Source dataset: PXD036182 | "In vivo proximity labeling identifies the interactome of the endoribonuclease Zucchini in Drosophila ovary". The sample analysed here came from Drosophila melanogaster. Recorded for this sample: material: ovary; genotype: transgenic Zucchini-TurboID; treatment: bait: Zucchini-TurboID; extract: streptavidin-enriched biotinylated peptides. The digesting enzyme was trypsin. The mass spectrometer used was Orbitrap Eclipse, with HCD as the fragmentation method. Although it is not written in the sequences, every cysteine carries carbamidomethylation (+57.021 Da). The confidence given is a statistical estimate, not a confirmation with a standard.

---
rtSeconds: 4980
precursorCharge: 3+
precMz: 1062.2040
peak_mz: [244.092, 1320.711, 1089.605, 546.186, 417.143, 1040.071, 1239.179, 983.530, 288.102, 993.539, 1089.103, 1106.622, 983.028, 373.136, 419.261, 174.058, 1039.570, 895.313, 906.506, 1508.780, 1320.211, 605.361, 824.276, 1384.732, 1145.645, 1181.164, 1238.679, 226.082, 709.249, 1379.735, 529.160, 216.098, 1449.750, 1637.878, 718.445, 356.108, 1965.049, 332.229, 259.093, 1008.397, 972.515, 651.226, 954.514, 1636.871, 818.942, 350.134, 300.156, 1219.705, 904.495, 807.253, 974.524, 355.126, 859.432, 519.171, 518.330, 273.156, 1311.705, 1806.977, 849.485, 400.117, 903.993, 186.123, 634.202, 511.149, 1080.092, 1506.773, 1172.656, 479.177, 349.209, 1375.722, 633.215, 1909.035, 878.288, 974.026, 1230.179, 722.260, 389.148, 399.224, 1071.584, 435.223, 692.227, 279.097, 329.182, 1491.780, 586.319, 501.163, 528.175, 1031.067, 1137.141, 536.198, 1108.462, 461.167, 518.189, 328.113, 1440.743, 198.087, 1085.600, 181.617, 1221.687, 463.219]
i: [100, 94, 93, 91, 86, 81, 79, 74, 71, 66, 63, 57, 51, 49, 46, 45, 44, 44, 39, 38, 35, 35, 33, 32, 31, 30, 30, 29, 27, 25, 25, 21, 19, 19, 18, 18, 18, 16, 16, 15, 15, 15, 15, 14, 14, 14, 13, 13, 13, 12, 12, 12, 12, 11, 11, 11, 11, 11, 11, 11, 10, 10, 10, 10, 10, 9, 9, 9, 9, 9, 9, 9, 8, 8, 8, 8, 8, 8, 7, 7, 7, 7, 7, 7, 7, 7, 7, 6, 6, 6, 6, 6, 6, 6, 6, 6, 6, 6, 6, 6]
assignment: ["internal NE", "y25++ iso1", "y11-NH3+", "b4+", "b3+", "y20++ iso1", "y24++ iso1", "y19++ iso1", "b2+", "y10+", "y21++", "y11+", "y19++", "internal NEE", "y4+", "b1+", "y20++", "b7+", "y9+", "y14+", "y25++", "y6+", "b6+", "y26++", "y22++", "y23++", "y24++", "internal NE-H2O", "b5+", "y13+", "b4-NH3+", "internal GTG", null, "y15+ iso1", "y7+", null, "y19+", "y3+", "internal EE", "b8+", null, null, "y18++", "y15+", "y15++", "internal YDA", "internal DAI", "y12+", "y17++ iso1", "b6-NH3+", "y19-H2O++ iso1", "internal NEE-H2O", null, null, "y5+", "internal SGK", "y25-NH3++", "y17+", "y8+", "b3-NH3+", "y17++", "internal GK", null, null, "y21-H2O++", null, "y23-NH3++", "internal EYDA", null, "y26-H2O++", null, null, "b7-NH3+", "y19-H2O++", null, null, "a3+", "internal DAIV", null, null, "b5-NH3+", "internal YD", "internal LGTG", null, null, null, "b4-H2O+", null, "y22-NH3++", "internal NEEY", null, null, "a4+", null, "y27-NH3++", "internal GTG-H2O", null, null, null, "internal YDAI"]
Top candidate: (ac)-MNEEYDAIVLGTGLKECILSGMLSVSGKK
How sure: 0.99
Mods: acetylation on the N-terminus; Calculated monoisotopic mass: 3183.5866 Da; Error: +1.1 ppm; Bonds covered: 25 of 28; From protein: Rab GDP dissociation inhibitor (Gdi, Q9VLB7); Observed mass: 3183.590 Da